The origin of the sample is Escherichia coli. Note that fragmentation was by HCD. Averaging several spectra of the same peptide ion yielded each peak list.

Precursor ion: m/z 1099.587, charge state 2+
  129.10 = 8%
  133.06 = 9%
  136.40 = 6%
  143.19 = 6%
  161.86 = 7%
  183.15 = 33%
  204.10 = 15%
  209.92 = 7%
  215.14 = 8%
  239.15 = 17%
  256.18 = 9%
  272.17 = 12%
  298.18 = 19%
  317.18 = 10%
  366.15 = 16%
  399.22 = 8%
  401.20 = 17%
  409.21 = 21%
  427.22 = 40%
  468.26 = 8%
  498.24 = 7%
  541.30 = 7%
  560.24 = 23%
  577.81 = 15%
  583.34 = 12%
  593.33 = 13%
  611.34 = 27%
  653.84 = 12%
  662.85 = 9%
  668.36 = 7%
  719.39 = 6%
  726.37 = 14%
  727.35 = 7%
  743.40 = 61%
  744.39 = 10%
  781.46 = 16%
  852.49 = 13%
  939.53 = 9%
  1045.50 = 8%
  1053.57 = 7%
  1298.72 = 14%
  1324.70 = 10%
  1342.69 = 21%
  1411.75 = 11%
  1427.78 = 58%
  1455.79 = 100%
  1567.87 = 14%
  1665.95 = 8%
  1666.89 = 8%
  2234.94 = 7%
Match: VRPDTVLASNTSTIPISELAN (firm)
Monoisotopic mass: 2197.1590 Da | Share of listed intensity explained: 67% | Cleavages seen: 13 of 20 | Order not fixed by the main ion series: V1-R2, P3-D4, T5-V6, S12-T13, P15-E18
Marked peaks:
- y1, 133.06
- y2, 204.10
- int. TI, 215.14
- b2-NH3, 239.15
- b2, 256.18
- int. PIS, 298.18
- y3, 317.18
- int. STIP, 399.22
- int. SELA, 401.20
- int. PISE, 427.22
- b4, 468.26
- b11 2+, 577.81
- int. PISELA, 611.34
- b13-H2O 2+, 662.85
- b6, 668.36
- b14-H2O 2+, 719.39
- y7-NH3, 726.37
- y7, 743.40
- y7 isotope, 744.39
- b7, 781.46
- b8, 852.49
- b9, 939.53
- b10, 1053.57
- b13-H2O, 1324.70
- b13, 1342.69
- a14, 1427.78
- b14, 1455.79